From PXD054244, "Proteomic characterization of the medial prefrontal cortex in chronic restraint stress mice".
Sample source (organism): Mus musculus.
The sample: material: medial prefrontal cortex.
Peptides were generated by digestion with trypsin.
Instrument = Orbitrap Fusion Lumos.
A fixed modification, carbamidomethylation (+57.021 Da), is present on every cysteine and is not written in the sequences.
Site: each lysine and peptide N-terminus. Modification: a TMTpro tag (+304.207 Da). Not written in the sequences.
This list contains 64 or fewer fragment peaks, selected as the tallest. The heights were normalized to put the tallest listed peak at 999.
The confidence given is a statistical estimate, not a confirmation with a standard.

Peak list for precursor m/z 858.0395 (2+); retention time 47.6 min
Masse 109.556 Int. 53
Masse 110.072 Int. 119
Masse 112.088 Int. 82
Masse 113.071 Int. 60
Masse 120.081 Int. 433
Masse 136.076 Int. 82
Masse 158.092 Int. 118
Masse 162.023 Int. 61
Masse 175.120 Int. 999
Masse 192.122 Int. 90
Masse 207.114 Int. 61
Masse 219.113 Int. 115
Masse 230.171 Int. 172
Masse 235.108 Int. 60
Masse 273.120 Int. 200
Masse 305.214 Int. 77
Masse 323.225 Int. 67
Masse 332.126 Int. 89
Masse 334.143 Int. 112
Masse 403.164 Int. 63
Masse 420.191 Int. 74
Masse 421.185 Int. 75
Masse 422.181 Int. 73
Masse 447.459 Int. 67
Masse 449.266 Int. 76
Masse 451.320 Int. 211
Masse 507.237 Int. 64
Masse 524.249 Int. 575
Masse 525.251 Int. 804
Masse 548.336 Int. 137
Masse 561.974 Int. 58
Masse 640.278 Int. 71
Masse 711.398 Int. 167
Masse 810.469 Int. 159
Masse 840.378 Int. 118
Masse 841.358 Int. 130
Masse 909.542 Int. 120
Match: SGVYVVIEIK, probability 99%
Modified residues: only the fixed ones; Elemental formula: C68[13C]14H137N13[15N]4O21; Calculated mass: 1714.0526 Da; Protein match: Gamma-glutamylcyclotransferase (Ggct, Q9D7X8); Protein positions: 102-111; Protein's organism: Mus musculus
Marked peaks: y1 451.320, b2 449.266, b3 548.336, b4 711.398, b5 810.469, b6 909.542, imm(Y) 136.076, whole tag 305.214